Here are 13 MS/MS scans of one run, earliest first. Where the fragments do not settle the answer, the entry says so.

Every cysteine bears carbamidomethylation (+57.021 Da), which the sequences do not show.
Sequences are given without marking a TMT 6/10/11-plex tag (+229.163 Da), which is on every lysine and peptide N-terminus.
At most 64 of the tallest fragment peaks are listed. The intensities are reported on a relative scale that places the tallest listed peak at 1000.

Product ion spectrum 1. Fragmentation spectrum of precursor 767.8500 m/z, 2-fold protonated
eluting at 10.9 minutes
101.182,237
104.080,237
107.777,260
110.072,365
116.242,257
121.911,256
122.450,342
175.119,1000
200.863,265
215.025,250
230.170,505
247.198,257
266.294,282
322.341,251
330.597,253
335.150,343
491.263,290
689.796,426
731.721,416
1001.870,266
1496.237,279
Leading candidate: none found

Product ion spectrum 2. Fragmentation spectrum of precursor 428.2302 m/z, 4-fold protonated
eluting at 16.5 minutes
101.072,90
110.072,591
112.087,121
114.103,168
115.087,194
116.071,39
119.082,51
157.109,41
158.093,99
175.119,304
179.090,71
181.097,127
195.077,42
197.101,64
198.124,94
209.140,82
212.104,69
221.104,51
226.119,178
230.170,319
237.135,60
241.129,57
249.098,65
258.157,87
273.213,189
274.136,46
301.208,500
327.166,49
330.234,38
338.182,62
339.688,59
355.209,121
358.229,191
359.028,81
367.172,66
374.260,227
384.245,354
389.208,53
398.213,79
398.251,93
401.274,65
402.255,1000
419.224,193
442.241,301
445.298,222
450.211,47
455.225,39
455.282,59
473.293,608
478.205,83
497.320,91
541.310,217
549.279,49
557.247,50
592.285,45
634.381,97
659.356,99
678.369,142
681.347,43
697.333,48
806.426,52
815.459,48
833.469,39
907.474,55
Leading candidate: no reliable match

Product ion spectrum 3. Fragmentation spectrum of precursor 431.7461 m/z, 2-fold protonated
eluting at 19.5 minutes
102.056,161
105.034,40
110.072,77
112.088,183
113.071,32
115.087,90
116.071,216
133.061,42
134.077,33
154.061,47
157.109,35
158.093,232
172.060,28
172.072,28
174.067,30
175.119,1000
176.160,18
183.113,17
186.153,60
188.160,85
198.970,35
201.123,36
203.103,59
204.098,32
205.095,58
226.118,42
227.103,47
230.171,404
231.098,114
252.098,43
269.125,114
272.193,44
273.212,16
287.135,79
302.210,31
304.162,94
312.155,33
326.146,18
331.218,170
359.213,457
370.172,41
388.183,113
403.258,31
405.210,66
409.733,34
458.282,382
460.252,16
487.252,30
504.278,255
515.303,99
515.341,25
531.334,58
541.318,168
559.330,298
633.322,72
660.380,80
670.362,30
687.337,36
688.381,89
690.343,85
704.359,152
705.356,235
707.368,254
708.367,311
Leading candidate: unknown

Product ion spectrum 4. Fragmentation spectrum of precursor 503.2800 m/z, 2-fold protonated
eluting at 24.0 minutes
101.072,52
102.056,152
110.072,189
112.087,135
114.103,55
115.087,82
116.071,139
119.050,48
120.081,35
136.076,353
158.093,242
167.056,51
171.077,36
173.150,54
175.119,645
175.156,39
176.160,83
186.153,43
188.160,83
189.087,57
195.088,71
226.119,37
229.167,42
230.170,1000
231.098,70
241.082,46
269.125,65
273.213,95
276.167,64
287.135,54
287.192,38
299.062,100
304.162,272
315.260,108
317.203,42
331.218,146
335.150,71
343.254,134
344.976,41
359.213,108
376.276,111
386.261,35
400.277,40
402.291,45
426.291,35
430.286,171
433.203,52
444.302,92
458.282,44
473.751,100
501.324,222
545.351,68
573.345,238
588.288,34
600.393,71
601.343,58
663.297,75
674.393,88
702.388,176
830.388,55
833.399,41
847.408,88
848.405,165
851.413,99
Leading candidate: unknown

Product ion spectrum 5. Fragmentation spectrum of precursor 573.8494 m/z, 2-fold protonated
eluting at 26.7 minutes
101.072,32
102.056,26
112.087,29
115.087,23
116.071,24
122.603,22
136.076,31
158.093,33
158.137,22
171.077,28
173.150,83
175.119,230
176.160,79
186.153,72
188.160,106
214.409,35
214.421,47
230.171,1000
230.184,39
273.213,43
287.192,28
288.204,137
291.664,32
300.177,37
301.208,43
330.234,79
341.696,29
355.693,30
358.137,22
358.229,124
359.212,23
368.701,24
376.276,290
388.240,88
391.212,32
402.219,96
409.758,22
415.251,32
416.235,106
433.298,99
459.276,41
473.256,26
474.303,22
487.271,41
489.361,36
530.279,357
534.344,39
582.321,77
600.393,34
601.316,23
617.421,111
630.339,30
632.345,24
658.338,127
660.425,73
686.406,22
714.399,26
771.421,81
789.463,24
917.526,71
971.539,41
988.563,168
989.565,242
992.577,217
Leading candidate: QEGGLGK (50%) / none of these (50%)
Fragment assignments:
- imm(Q), 101.072
- imm(E), 102.056
- cleaved tag, 230.171
- a1, 330.234
- b1, 358.229
- y1, 376.276
- y2, 433.298
- a2, 459.276
- b2, 487.271
- b4, 601.316
- y5, 660.425
- a5, 686.406
- b5, 714.399
- b6, 771.421
- y6, 789.463

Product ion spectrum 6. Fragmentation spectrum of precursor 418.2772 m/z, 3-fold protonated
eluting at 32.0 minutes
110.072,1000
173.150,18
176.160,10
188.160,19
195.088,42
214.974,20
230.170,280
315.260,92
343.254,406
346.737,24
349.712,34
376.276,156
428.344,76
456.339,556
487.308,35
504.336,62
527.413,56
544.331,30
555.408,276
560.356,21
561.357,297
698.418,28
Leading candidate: LLVHGQK (99%)
Mass error: +2.3 ppm
Fragment assignments:
- imm(H), 110.072
- internal-HG, 195.088
- cleaved tag, 230.170
- a1, 315.260
- b1, 343.254
- b4++, 346.737
- y4++, 349.712
- y1, 376.276
- a2, 428.344
- b2, 456.339
- y2-NH3, 487.308
- y2, 504.336
- a3, 527.413
- y3-NH3, 544.331
- b3, 555.408
- y3, 561.357
- y4, 698.418

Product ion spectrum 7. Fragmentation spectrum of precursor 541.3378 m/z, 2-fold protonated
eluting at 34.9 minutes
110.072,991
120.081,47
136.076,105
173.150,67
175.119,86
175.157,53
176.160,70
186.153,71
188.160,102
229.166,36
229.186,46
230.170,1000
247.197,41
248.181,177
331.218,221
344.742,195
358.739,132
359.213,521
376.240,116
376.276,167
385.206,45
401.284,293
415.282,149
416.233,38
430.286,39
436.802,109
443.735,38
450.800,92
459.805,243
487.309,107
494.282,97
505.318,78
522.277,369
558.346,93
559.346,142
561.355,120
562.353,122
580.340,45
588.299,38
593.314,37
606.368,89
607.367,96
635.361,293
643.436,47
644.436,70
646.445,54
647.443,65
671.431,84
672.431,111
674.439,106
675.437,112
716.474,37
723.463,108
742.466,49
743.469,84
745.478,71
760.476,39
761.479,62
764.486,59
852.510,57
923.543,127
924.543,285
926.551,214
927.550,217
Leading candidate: no peptide assigned

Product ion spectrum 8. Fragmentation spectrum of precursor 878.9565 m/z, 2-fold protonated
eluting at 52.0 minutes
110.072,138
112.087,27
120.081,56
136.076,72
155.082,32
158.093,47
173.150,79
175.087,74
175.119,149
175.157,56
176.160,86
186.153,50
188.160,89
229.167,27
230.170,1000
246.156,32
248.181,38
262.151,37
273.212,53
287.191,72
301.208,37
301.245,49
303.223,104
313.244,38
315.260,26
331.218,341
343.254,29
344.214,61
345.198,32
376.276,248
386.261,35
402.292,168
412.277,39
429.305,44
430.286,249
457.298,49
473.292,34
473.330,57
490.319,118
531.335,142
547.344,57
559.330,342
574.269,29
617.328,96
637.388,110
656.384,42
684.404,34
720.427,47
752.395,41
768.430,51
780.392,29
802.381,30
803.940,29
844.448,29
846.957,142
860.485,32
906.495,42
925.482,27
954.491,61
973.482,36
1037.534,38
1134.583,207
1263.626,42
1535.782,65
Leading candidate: TVEPM(ox)GEMFNK (90%) / TVEPMGEM(ox)FNK (10%)
Mass error: +2.5 ppm
Fragment assignments for the first candidate:
- imm(F), 120.081
- cleaved tag, 230.170
- a1, 303.223
- b1, 331.218
- y1, 376.276
- a2, 402.292
- b2-H2O, 412.277
- b2, 430.286
- y2-NH3, 473.292
- y2, 490.319
- a3, 531.335
- b3, 559.330
- y3, 637.388
- b4, 656.384
- y4, 768.430
- precursor-CH4SO++, 846.957
- b7-CH4SO, 925.482
- y6, 954.491
- y7-CH4SO, 1037.534
- y8-CH4SO, 1134.583
- y9-CH4SO, 1263.626

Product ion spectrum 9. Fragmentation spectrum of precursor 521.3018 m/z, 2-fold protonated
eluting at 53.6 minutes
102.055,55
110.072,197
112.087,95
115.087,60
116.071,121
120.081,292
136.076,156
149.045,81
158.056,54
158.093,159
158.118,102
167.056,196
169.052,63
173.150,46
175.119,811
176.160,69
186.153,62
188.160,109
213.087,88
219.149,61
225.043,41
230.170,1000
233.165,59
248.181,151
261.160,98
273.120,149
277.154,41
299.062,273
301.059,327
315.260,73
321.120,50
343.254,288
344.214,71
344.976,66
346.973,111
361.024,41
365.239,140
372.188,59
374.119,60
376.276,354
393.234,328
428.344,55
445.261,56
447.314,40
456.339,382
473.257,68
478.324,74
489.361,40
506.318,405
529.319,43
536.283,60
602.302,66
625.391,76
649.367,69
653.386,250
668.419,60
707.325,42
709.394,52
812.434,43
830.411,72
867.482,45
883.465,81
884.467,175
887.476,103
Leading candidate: no reliable match

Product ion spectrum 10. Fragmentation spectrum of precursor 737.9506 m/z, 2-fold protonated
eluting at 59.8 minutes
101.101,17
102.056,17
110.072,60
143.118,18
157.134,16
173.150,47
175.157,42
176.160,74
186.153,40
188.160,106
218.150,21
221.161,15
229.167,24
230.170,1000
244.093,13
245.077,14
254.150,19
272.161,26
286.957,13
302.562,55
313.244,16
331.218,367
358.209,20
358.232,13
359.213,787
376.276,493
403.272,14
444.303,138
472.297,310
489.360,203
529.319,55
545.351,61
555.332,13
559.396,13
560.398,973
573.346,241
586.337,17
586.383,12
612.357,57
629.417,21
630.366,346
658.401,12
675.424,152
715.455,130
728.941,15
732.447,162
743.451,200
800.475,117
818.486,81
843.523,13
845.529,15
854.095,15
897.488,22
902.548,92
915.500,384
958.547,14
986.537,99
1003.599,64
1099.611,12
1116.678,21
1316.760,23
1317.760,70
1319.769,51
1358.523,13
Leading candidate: ELTEQRLK (25%) / none of these (75%)
Fragment assignments:
- imm(E), 102.056
- cleaved tag, 230.170
- a1, 331.218
- b1, 359.213
- y1, 376.276
- a2, 444.303
- b2, 472.297
- y2, 489.360
- a3, 545.351
- b3-H2O, 555.332
- b3, 573.346
- precursor-H2O++, 728.941
- y5, 902.548
- a6, 958.547
- b6, 986.537
- y6, 1003.599
- b7, 1099.611
- y7, 1116.678

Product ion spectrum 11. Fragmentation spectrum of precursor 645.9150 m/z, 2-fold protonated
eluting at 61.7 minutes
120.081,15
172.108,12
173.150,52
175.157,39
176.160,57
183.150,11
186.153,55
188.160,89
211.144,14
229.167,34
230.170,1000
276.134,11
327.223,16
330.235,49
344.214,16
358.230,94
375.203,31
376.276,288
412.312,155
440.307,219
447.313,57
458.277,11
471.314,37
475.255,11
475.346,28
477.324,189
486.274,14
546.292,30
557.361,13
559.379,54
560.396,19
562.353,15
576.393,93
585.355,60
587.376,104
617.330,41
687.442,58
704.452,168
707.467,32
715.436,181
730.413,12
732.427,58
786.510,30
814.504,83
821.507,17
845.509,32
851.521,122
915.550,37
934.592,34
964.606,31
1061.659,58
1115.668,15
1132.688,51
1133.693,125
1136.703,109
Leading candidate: not identified

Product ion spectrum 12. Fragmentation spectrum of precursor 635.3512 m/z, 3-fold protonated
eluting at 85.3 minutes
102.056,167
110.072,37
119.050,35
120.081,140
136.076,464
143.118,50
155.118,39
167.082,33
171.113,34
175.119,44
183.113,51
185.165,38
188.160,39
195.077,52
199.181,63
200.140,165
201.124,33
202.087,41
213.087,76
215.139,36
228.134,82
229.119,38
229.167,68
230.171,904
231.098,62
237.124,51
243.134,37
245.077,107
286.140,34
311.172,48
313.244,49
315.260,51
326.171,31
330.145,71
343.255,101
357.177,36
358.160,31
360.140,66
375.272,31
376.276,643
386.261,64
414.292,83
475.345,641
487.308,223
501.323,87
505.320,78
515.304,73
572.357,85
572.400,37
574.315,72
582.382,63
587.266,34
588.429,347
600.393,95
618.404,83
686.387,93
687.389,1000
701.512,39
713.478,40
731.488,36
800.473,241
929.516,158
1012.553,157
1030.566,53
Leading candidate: no reliable match

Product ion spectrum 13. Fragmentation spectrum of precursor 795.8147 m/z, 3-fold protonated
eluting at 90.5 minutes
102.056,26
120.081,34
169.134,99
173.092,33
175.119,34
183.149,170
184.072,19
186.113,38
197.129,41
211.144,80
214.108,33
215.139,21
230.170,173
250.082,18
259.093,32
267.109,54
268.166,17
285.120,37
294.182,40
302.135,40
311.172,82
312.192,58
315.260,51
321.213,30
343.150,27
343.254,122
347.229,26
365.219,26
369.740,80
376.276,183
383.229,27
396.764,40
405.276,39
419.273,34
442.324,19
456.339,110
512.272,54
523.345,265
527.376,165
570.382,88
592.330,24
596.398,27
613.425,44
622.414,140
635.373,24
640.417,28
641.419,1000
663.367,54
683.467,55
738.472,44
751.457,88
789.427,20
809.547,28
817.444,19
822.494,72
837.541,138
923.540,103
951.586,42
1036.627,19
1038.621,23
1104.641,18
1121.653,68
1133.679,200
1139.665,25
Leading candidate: no confident match

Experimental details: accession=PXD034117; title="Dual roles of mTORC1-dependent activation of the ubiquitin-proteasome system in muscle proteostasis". This sample is of Mus musculus origin. Sample details: material: skeletal muscle. Enzymatic digestion was performed using trypsin. Run on Q Exactive HF.